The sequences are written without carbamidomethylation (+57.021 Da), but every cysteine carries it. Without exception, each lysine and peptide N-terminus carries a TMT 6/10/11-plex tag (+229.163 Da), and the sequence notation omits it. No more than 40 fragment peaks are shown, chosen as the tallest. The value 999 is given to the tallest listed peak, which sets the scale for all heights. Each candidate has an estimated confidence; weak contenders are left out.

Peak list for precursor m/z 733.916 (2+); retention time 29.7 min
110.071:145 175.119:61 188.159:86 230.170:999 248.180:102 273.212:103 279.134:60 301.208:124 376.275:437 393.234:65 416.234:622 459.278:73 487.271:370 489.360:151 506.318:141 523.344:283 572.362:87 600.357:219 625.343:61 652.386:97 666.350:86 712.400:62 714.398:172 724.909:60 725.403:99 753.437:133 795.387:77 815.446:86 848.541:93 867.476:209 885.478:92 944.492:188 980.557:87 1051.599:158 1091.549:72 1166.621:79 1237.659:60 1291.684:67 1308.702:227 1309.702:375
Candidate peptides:
1) ADAINTEFK 0.99
Formula: C60[13C]8H109N13[15N]2O20
Theoretical neutral mass: 1465.8182 Da
Share of listed intensity explained: 72%
Bond coverage: 8 of 8
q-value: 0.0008
Taxon: Homo sapiens
Order not fixed by the main ion series: none
Fragment ions: whole tag 230.17 | b2 416.23 | y1 376.28 | b3 487.27 | y2 523.34 | b4 600.36 | y5 867.48 | b7 944.49 | b5 714.40 | y7 1051.60 | y2-NH3 506.32 | y4 753.44 | b1 301.21 | a1 273.21 | parent-NH3^2+ 725.40 | y3 652.39 | a4 572.36 | y6 980.56 | b6 815.45 | y8 1166.62 | a3 459.28 | b8 1091.55 | parent-H2O^2+ 724.91

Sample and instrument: The analysed material came from Homo sapiens. Conditions of this sample: run type: fraction series; material: synovial tissue; mixed groups: rheumatoid arthritis pools and osteoarthritis pools; extract: high pH reversed-phase peptide fraction. enzyme=trypsin. Fragmentation: HCD; instrument: Q Exactive.